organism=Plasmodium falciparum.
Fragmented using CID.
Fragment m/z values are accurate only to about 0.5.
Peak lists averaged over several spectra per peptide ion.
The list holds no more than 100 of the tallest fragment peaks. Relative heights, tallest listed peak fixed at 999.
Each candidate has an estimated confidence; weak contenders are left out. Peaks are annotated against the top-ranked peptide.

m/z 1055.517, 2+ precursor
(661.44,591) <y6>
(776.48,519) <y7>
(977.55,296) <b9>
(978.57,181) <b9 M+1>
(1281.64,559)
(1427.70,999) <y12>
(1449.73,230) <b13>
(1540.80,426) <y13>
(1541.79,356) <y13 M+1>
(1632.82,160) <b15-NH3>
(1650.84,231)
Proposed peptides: {"AAAPC[+57.0215]VLFFDELDSIGTQR": "90%"}
Formula: C93H144N24O30S